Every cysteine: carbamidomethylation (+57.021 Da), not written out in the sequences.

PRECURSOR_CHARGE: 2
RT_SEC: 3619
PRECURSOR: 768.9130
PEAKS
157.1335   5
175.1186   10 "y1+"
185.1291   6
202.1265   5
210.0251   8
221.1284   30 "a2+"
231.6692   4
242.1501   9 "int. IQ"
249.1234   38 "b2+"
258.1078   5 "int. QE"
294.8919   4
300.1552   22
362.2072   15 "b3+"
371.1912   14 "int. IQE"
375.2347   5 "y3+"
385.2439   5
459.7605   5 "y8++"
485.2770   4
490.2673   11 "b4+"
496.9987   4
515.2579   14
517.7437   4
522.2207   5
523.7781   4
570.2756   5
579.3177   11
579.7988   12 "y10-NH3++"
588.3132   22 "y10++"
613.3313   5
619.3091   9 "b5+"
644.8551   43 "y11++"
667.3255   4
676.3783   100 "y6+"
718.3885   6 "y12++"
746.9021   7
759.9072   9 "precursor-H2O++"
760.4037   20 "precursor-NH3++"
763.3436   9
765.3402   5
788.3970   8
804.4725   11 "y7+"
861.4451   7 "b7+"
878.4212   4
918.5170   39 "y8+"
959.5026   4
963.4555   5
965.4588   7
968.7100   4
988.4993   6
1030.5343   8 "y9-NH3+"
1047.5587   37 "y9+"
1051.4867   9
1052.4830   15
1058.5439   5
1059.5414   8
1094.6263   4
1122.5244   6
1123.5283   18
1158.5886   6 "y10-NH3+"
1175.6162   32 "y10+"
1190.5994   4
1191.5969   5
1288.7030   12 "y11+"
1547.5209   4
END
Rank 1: TFIQENKPGFSLR (confidence 0.99)
PTMs: none; Formula: C70H109N19O20; Calculated monoisotopic mass: 1535.8096 Da; Backbone bonds with an ion: 9 of 12; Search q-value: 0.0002; Observed mass: 1535.811 Da; Stretches of unproven order: P8-F10, S11-L12
Probably mixed in: AIDIASSITM(+15.99)PQDR, charge 2, m/z 767.38; its peaks: 185.1291 -> b2+, 300.1552 -> b3+, 515.2579 -> y4+, 763.3436 -> y6+, 963.4555 -> y8+

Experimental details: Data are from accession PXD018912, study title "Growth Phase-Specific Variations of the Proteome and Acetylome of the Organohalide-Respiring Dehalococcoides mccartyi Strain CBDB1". The sample was obtained from Dehalococcoides mccartyi CBDB1. The sample: strain: CBDB1; material: cells; medium: carbonate-buffered synthetic medium with acetate, hydrogen and 1,2,3-trichlorobenzene. Digestion of the proteins employed trypsin.